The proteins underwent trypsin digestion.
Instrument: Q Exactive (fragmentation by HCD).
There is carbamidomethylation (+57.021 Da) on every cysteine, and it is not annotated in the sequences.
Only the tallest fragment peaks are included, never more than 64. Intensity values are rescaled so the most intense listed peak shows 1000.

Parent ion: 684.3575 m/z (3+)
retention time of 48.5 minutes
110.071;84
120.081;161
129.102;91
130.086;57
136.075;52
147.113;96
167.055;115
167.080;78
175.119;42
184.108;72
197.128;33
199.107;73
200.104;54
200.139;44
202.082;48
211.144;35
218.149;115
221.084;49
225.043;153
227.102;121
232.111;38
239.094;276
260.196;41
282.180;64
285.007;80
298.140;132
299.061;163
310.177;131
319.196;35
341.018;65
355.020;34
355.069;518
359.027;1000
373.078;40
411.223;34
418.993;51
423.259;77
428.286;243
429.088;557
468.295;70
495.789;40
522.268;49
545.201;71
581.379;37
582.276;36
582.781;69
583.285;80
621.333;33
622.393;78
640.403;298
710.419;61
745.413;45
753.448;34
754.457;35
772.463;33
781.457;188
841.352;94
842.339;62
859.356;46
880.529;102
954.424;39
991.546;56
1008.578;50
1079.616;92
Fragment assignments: 781.457 [y7] | 880.529 [y8] | 147.113 [y1] | 841.352 [b8-H2O] | 1079.616 [y10] | 129.102 [y1-H2O] | 110.071 [imm H] | 545.201 [b5-NH3] | 468.295 [y4] | 842.339 [b8-NH3] | 710.419 [y6] | 130.086 [y1-NH3] | 991.546 [y9-NH3] | 1008.578 [y9] | 859.356 [b8] | 745.413 [y14²⁺] | 260.196 [y2] | 495.789 [y9-H2O²⁺] | 954.424 [b9-H2O] | 232.111 [a2] | 581.379 [y5]
Hits:
1. QMSNTPEALAQVAELHALK 99%
Elemental formula: C88H147N25O29S
Calculated mass: 2050.0517 Da
Error: -0.5 ppm
Share of listed intensity explained: 21%
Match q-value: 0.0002
Order taken from the database: Q1-T5, P6-A8, H16-A17